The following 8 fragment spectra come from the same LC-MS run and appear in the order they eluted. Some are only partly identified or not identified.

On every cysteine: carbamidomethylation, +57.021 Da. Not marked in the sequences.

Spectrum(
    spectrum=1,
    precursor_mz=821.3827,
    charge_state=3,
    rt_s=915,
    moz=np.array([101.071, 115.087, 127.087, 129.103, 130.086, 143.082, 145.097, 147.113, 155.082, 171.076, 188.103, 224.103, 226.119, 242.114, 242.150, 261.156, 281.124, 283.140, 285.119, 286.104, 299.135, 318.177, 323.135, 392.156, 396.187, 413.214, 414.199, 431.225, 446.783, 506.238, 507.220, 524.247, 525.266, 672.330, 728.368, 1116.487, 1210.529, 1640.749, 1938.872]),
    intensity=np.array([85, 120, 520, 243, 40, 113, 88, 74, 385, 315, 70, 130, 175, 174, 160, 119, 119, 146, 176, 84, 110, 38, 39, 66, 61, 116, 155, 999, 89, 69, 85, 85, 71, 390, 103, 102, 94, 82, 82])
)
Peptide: GPSGPQGPSGP(+15.99)P(+15.99)GP(+15.99)KGNSGEP(+15.99)GAP(+15.99)GNK
Estimated confidence: 25%
Next best: GPSGPQGP(+15.99)SGP(+15.99)P(+15.99)GPKGNSGEP(+15.99)GAP(+15.99)GNK 5%; GPSGPQGP(+15.99)SGPP(+15.99)GP(+15.99)KGNSGEP(+15.99)GAP(+15.99)GNK 5%
Annotated peaks (best match): 431.225 (y4) | 127.087 (a2) | 672.330 (y7) | 155.082 (b2) | 171.076 (internal GP(+15.99)) | 129.103 (y1-H2O) | 285.119 (internal P(+15.99)GN) | 226.119 (internal PQ) | 242.114 (b3) | 242.150 (internal P(+15.99)K) | 414.199 (y4-NH3) | 283.140 (internal GPQ) | 224.103 (b3-H2O) | 261.156 (y2) | 281.124 (b4-H2O) | 413.214 (y4-H2O) | 143.082 (internal GP(+15.99)-CO) | 299.135 (b4) | 1116.487 (y12) | 507.220 (b6-NH3) | 524.247 (b6) | 101.071 (immonium Q) | 1640.749 (y17) | 1938.872 (y21) | 147.113 (y1) | 525.266 (internal P(+15.99)P(+15.99)GP(+15.99)K) | 506.238 (b6-H2O) | 396.187 (b5) | 130.086 (y1-NH3) | 318.177 (y3)

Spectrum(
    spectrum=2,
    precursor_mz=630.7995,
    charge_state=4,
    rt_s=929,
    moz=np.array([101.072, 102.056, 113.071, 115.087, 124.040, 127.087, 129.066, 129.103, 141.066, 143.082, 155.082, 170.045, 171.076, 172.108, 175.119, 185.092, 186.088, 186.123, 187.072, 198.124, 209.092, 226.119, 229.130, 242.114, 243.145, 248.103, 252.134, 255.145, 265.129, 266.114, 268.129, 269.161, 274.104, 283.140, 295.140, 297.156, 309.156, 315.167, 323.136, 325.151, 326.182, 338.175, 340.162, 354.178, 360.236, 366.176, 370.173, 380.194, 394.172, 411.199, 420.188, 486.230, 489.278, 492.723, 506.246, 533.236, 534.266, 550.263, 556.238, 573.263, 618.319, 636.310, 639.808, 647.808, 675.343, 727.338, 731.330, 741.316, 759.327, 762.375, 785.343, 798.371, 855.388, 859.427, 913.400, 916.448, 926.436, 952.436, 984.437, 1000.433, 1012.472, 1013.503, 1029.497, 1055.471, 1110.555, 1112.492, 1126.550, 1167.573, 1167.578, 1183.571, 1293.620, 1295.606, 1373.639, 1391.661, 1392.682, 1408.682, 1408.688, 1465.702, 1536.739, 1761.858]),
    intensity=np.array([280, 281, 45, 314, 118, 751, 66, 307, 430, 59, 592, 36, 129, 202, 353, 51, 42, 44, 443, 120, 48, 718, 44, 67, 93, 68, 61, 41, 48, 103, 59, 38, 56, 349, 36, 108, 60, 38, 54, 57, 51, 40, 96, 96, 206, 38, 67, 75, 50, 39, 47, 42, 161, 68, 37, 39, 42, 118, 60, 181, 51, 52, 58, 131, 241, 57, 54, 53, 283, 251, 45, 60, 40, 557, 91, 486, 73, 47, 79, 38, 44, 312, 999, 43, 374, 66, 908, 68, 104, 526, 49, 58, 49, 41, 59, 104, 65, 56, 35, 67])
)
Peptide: GESGNKGEPGAAGPQGPP(+15.99)GPSGEEGKR
Estimated confidence: 70%
Annotated peaks: 1029.497 (y10) | 1126.550 (y11) | 127.087 (internal PG-CO) | 226.119 (internal PQ) | 155.082 (internal PG) | 859.427 (y8) | 1183.571 (y12) | 916.448 (y9) | 187.072 (b2) | 175.119 (y1) | 283.140 (internal GPQ) | 115.087 (internal AA-CO) | 759.327 (b8) | 102.056 (immonium E) | 101.072 (immonium Q) | 762.375 (y7) | 675.343 (y6) | 360.236 (y3) | 172.108 (y3-NH3^2) | 573.263 (b6) | 489.278 (y4) | 647.808 (y13-NH3^2) | 171.076 (internal P(+15.99)G) | 198.124 (internal PQ-CO) | 550.263 (internal PQGPP(+15.99)G) | 297.156 (internal PGAA) | 1408.682 (y14) | 340.162 (internal GPQG) | 354.178 (internal AGPQ) | 243.145 (internal NK) | 913.400 (b10) | 984.437 (b11) | 380.194 (internal PQGP) | 492.723 (b11^2) | 242.114 (internal GPS) | 1761.858 (y19) | 129.066 (internal GA) | 1112.492 (b13) | 556.238 (b6-NH3) | 268.129 (internal GPP(+15.99)) | 143.082 (internal AA) | 325.151 (internal GPP(+15.99)G) | 1465.702 (y15) | 274.104 (b3) | 731.330 (a8) | 741.316 (b8-H2O) | 618.319 (y5) | 185.092 (internal PS) | 1293.620 (y13-H2O) | 186.123 (internal KG) | 1012.472 (y10-NH3) | 1055.471 (b12) | 186.088 (internal QG) | 1391.661 (y14-NH3) | 338.175 (y6^2) | 315.167 (internal KGE) | 506.246 (y10-H2O^2) | 1536.739 (y16)

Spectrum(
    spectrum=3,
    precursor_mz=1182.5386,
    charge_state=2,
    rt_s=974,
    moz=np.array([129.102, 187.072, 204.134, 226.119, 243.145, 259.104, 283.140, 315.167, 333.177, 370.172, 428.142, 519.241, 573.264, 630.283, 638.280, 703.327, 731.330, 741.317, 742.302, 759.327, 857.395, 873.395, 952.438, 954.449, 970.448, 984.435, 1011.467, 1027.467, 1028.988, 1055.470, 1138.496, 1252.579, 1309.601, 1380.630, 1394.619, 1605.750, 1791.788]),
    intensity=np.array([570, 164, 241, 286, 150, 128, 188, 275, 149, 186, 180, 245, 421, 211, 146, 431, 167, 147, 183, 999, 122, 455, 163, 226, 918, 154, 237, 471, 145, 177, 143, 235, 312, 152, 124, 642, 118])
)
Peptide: GESGNKGEPGAAGPQGPP(+15.99)GPSGEEGK
Estimated confidence: 70%
Annotated peaks: 759.327 (b8) | 970.448 (y10) | 1605.750 (y18) | 129.102 (y1-H2O) | 1027.467 (y11) | 873.395 (y9) | 703.327 (y7) | 573.264 (b6) | 1309.601 (y14) | 226.119 (internal PQ) | 315.167 (y3-H2O) | 519.241 (y5) | 204.134 (y2) | 1252.579 (y13) | 630.283 (b7) | 283.140 (internal GPQ) | 742.302 (b8-NH3) | 428.142 (b5-NH3) | 1055.470 (b12) | 731.330 (a8) | 187.072 (b2) | 952.438 (y10-H2O) | 984.435 (b11) | 1380.630 (y15) | 243.145 (internal NK) | 333.177 (y3) | 741.317 (b8-H2O) | 1138.496 (y12-NH3) | 259.104 (internal SGN) | 1394.619 (b16)

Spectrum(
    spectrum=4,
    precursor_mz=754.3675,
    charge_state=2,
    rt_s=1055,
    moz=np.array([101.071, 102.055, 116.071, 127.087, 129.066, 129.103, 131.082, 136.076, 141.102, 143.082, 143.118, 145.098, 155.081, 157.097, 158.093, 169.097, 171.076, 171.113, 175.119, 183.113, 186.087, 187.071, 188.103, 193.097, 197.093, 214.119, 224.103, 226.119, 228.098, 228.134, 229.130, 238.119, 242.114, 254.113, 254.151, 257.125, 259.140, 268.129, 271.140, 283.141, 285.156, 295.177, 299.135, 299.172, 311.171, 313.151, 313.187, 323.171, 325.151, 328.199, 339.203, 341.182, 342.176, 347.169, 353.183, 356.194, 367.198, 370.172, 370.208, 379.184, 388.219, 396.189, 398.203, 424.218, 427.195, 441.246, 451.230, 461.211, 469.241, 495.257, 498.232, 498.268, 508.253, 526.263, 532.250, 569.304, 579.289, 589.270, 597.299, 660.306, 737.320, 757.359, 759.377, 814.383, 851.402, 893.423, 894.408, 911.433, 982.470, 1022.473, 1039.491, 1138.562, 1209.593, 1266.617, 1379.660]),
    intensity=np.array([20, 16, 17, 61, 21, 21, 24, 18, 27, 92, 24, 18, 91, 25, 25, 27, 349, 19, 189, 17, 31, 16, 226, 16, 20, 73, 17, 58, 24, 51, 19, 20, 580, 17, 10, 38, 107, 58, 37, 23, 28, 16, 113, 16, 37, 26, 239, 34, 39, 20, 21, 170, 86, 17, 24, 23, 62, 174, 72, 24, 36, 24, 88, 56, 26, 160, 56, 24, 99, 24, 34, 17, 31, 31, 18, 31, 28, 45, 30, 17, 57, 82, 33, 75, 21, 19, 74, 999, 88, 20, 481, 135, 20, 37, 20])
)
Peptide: GAP(+15.99)GAVGAPGPAGANGDR
Estimated confidence: 90%
Intensity explained: 77%; Bond coverage: 15 of 17; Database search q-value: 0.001; Organism: Equus caballus
Annotated peaks: 911.433 (y10) | 242.114 (b3) | 1039.491 (y12) | 171.076 (internal P(+15.99)G) | 175.119 (y1) | 370.172 (b5) | 341.182 (internal P(+15.99)GAV) | 441.246 (a6) | 1138.562 (y13) | 299.135 (b4) | 469.241 (b6) | 143.082 (internal P(+15.99)G-CO) | 155.081 (internal PG) | 398.203 (internal P(+15.99)GAVG) | 982.470 (y11) | 342.176 (a5) | 757.359 (y8) | 814.383 (y9) | 894.408 (y10-NH3) | 214.119 (a3) | 127.087 (internal PG-CO) | 226.119 (internal GAP) | 451.230 (b6-H2O) | 228.134 (internal GAV) | 589.270 (y6) | 1266.617 (y15) | 271.140 (a4) | 323.171 (internal APGP) | 569.304 (a8) | 186.087 (internal AN) | 526.263 (b7) | 508.253 (b7-H2O) | 597.299 (b8) | 285.156 (internal GAVG) | 579.289 (b8-H2O) | 169.097 (internal AP) | 141.102 (internal AP-CO) | 313.151 (internal AP(+15.99)GA) | 157.097 (internal VG) | 158.093 (y1-NH3) | 461.211 (y4) | 143.118 (internal AV-CO) | 283.141 (internal GAPG) | 129.066 (b2) | 129.103 (internal VG-CO) | 101.071 (a2) | 1209.593 (y14) | 1379.660 (y16) | 1022.473 (y12-NH3) | 893.423 (y10-H2O) | 171.113 (internal AV) | 532.250 (y5) | 660.306 (y7) | 347.169 (y3) | 498.268 (a7) | 224.103 (b3-H2O) | 299.172 (internal AVGA)

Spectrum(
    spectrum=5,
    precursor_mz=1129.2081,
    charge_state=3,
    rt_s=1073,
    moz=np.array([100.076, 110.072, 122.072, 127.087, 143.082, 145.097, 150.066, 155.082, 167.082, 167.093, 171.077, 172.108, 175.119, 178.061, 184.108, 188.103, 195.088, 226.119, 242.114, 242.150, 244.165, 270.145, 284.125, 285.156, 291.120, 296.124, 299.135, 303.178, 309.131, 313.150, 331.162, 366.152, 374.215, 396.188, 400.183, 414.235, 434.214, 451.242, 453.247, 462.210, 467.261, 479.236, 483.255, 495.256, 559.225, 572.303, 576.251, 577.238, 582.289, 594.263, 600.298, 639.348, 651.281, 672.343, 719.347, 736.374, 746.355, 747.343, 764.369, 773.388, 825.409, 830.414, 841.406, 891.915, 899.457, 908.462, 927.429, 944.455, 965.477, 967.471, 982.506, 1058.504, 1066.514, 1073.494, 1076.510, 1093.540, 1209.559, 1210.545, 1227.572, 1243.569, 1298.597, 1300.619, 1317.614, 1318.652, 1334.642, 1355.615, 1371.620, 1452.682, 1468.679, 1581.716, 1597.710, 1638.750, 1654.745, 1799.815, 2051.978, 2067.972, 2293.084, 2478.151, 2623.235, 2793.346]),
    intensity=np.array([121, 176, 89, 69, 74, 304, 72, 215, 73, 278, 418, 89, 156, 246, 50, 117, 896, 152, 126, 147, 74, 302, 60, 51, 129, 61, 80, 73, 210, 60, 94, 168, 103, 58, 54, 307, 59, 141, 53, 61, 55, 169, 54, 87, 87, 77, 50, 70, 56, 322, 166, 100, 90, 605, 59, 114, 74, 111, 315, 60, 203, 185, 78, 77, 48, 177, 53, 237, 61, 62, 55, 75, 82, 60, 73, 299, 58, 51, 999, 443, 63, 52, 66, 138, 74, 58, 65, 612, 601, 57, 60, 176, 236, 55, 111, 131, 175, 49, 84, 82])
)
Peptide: unidentified

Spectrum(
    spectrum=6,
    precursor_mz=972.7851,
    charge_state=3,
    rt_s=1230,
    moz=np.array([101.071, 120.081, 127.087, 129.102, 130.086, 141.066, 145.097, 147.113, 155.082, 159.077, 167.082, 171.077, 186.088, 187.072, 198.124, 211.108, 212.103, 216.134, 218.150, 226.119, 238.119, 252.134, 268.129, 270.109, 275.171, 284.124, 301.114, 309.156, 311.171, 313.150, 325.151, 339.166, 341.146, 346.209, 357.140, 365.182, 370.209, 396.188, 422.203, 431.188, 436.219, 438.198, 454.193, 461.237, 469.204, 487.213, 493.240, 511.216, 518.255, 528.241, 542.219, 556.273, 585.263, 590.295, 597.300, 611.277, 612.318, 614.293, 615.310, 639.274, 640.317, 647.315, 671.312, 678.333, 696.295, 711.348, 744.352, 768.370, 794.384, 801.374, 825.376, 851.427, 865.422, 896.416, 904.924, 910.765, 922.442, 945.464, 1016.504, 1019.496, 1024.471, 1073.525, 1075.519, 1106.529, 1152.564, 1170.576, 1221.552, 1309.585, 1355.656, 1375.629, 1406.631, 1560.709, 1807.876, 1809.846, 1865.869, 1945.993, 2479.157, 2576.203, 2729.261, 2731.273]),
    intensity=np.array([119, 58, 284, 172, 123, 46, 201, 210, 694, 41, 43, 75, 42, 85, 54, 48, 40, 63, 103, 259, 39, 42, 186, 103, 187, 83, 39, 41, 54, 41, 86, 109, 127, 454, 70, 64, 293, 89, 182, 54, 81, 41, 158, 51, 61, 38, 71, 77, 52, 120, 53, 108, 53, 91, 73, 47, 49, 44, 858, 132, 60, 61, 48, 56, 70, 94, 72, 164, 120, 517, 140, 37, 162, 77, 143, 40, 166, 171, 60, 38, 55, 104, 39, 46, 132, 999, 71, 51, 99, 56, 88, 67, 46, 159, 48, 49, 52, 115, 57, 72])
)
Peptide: no reliable match

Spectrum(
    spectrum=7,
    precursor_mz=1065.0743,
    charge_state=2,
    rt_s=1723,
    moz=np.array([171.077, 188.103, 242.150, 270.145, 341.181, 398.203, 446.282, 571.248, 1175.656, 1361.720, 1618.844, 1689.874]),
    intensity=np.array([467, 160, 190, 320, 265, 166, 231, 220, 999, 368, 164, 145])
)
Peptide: GLP(+15.99)GVAGSLGEPGPLGIAGPP(+15.99)GAR
Estimated confidence: 20%
Next best: GLP(+15.99)GVAGSLGEP(+15.99)GPLGIAGPPGAR 15%
Annotated peaks (best match): 1175.656 (y13) | 171.077 (internal P(+15.99)G) | 1361.720 (y15) | 270.145 (internal P(+15.99)GV) | 341.181 (b4) | 242.150 (internal GIA) | 398.203 (internal P(+15.99)GVAG) | 1618.844 (y18) | 1689.874 (y19)

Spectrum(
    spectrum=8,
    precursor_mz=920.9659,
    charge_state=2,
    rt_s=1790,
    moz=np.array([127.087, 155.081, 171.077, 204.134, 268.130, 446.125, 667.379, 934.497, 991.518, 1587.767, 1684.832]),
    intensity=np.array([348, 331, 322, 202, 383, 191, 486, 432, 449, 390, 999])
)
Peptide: VGPP(+15.99)GPSGNAGPP(+15.99)GPP(+15.99)GPVGK
Estimated confidence: 30%
Annotated peaks: 1684.832 (y19) | 667.379 (y7) | 991.518 (y11) | 934.497 (y10) | 1587.767 (y18) | 268.130 (internal GPP(+15.99)) | 127.087 (internal GP-CO) | 155.081 (internal GP) | 171.077 (internal P(+15.99)G) | 204.134 (y2)

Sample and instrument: Sample source (organism): Equus caballus. Conditions of this sample: material: superficial digital flexor tendon fascicles. The proteins had been digested by trypsin. Data acquired on Q Exactive.